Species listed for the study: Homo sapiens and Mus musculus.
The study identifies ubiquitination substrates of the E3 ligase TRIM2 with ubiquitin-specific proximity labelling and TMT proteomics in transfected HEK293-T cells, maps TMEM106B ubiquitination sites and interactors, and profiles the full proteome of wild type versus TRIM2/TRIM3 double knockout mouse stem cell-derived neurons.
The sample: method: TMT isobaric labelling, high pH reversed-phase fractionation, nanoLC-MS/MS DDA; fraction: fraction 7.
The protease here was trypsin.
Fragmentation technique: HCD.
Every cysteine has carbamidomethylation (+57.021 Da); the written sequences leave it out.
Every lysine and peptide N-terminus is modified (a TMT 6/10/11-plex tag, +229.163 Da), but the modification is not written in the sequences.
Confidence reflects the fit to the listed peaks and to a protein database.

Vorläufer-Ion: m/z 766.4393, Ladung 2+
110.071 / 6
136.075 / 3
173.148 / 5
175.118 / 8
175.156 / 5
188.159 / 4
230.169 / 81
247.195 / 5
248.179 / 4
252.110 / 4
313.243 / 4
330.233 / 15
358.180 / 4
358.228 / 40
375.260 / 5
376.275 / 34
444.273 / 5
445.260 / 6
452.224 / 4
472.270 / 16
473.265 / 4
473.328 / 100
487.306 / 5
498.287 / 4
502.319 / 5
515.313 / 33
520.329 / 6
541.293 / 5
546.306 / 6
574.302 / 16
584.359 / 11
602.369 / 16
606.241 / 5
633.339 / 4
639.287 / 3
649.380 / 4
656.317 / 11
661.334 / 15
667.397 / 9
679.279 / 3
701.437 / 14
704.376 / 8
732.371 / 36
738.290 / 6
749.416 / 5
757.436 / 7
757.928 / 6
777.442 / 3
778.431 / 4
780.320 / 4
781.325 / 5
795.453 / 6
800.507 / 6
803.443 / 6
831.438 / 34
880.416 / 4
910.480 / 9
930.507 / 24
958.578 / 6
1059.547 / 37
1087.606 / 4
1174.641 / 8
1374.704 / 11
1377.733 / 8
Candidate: QSESAVVEPK, probability 0.99
Modifications: only the fixed ones
Elemental formula: C61[13C]8H116N14[15N]2O22
Theoretical neutral mass: 1530.8659 Da
Precursor error: -1.2 ppm
Explained intensity: 69%
Bonds covered: 9 of 9
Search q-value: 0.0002
Protein: Nipped-B-like protein (Nipbl, Q6KCD5)
Protein positions: 663-672
Taxon: Mus musculus
Residues whose order the peaks leave open: none
Interpreted peaks:
* 230.169 = cleaved tag
* 330.233 = a1
* 358.228 = b1
* 376.275 = y1
* 445.260 = b2
* 473.328 = y2
* 546.306 = a3
* 574.302 = b3
* 584.359 = y3-H2O
* 602.369 = y3
* 633.339 = a4
* 661.334 = b4
* 701.437 = y4
* 704.376 = a5
* 732.371 = b5
* 757.436 = parent-H2O++
* 757.928 = parent-NH3++
* 800.507 = y5
* 803.443 = a6
* 831.438 = b6
* 930.507 = b7
* 958.578 = y7
* 1059.547 = b8
* 1087.606 = y8
* 1174.641 = y9